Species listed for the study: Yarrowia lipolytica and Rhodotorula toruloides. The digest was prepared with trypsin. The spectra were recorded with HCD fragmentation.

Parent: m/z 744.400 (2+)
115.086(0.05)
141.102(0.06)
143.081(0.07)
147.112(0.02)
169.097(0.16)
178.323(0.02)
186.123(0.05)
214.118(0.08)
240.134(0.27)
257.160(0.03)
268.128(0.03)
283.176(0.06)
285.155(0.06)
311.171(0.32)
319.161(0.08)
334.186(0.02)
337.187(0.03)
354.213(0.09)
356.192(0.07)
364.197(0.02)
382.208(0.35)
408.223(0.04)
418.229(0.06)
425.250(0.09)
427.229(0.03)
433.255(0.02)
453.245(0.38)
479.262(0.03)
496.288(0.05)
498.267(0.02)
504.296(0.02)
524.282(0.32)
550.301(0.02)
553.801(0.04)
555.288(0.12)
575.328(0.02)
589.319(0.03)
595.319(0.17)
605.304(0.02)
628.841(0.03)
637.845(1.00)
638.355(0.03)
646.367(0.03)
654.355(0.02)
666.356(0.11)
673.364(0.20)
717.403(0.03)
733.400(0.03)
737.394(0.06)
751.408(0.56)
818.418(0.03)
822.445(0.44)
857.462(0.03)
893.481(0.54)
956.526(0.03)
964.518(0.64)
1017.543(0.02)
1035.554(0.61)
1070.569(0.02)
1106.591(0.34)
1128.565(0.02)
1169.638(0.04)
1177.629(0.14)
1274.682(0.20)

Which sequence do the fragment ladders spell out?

The precursor ion (m/z 744.400, charge 2+) has a neutral mass of 1486.785 Da.

Stepping through the y ions from the C-terminus, beginning from water plus a proton (19.018):
y1 147.112: +128.094 = K
y3 319.161: +172.049 = a gap that could be D + G
y4 418.229: +99.068 = V
y5 555.288: +137.059 = H
y6 654.355: +99.067 = V
y7 751.408: +97.053 = P
y8 822.445: +71.037 = A
y9 893.481: +71.036 = A
y10 964.518: +71.037 = A
y11 1035.554: +71.036 = A
y12 1106.591: +71.037 = A
y13 1177.629: +71.038 = A
y14 1274.682: +97.053 = P
Spacing between the final y ion and MH+: 213.11 = a gap that could be G + R, or N + V

b ions read from the N-terminal end; the starting point is a proton (1.007):
b2 143.081: +142.074 = maybe A + A
b3 214.118: +71.037 = A
b4 311.171: +97.053 = P
b5 382.208: +71.037 = A
b6 453.245: +71.037 = A
b7 524.282: +71.037 = A
b8 595.319: +71.037 = A
b9 666.356: +71.037 = A
b10 737.394: +71.038 = A
b 1070.569: +333.175 = an unread stretch
b 1169.638: +99.069 = V
Last b ion to MH+ minus water: 300.14 = an unread stretch

Together the steps give [142.074 Da]APAAAAAAPVHV[172.049 Da]K, with each open stretch written as its mass.

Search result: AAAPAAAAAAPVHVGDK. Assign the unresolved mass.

142.074 = AA (calculated 142.074)
172.049 = GD (calculated 172.048)
Its calculated mass is 1486.789 Da, and the precursor gives 1486.785.

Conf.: 0.99
Labelled peaks: 115.086 -> a2, 141.102 -> AP-CO internal, 143.081 -> b2, 147.112 -> y1, 169.097 -> AP internal, 186.123 -> a3, 214.118 -> b3, 240.134 -> AAP internal, 283.176 -> a4, 285.155 -> AAAA internal, 311.171 -> b4, 319.161 -> y3, 334.186 -> PVH internal, 354.213 -> a5, 364.197 -> b5-H2O, 382.208 -> b5, 418.229 -> y4, 425.250 -> a6, 433.255 -> PVHV internal, 453.245 -> b6, 496.288 -> a7, 524.282 -> b7, 553.801 -> y12++, 555.288 -> y5, 589.319 -> y13++, 595.319 -> b8, 605.304 -> PVHVGD internal, 628.841 -> y14-H2O++, 637.845 -> y14++, 654.355 -> y6, 666.356 -> b9, 673.364 -> y15++, 733.400 -> y7-H2O, 737.394 -> b10, 751.408 -> y7, 822.445 -> y8, 893.481 -> y9, 964.518 -> y10, 1017.543 -> y11-H2O, 1035.554 -> y11, 1070.569 -> b13, 1106.591 -> y12, 1169.638 -> b14, 1177.629 -> y13, 1274.682 -> y14